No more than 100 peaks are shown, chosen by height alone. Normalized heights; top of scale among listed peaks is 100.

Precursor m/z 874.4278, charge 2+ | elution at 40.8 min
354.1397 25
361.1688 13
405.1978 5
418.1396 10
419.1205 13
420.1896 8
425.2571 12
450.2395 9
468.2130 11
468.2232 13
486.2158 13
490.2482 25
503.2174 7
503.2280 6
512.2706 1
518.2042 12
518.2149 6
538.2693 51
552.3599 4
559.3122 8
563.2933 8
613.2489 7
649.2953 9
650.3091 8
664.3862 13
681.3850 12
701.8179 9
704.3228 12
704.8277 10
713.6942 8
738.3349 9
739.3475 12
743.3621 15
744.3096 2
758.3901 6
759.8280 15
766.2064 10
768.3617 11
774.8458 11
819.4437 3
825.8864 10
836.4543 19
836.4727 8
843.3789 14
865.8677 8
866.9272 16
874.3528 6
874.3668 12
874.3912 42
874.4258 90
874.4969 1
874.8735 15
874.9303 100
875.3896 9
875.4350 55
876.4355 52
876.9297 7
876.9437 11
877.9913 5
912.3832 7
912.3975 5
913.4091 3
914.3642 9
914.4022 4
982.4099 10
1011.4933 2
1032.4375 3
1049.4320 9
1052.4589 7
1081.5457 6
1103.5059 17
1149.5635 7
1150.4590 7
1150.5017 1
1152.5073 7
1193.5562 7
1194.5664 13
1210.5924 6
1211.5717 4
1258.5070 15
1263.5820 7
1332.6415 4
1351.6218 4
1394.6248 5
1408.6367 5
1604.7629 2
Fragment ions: 538.2693 y4 | 912.3975 y7 +C[Propionamide]AE | 1150.5017 y9 +TH | 1263.5820 y10 +I | 704.3228 y12++ +GS | 768.3617 y13++ +Q | 836.4543 b8 | 1081.5457 b10 +C[Propionamide]A | 1210.5924 b11 +E | 649.2953 y5-H2O | 1032.4375 y8-NH3 | 759.8280 y13-NH3++ | 681.3850 b7-H2O | 819.4437 b8-NH3 | 1193.5562 b11-NH3 | 874.4258 parent++ | 704.8277 y12++ M+1 | 874.9303 parent++ M+1 | 875.4350 parent++ M+2 | 913.4091 y7 M+1
Suggested sequence: VLQGSITHC[Propionamide]AEPYMK, 0.99
Chemical formula: C76H122N20O23S2
Precursor mass error: -1.3 ppm
Explained intensity: 39%
Backbone bonds with an ion: 7 of 14
Species: Homo sapiens
Residues whose order the peaks leave open: V1-L2, G4-S5, T7-H8, C9-A10, P12-K15

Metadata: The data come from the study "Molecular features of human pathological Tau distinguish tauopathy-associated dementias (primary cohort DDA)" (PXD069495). The sample was sourced from Homo sapiens. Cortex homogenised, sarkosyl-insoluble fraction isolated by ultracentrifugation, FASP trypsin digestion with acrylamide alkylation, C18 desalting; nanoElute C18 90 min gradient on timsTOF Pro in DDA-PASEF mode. Protease used: trypsin. The instrument in this experiment was timsTOF Pro.